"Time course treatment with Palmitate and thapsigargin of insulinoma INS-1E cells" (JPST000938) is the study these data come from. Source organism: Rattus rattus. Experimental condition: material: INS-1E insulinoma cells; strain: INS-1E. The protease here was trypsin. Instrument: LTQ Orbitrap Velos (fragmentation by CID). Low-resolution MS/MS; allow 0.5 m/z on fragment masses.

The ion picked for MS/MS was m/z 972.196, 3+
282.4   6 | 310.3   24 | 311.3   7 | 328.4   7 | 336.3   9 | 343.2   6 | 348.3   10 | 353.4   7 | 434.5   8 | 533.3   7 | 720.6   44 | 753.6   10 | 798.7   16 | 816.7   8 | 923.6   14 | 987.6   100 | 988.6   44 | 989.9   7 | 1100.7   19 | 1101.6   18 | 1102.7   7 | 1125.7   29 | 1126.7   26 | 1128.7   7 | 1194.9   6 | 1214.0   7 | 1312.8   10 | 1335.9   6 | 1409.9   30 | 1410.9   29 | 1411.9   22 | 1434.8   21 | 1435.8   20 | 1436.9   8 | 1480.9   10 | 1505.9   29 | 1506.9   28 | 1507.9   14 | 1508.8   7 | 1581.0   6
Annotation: 987.6 = y5, 1100.7 = y6, 1312.8 = y8, 1409.9 = y9, 1480.9 = y10, 533.3 = b2, 1125.7 = b7, 1335.9 = b9, 1434.8 = b10, 1505.9 = b11, 753.6 = b11++, 988.6 = y5 isotope, 1126.7 = b7 isotope, 1410.9 = y9 isotope, 1435.8 = b10 isotope, 1506.9 = b11 isotope
Putative peptide: (itraq8)-EVTDTQM(ox)PLVAPVILPEM(ox)YK(itraq8)
Confidence: high
Elemental formula: C117[13C]14H216N28[15N]2O39S2; Monoisotopic mass: 2913.5693 Da; Backbone bonds with an ion: 8 of 19; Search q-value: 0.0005; Source protein: Importin 9 (Ipo9, D4A857); Neutral mass: 2913.566 Da; Residues the ladder does not order: E1-V2, T3-M7, P8-L9, V13-I14, P16-K20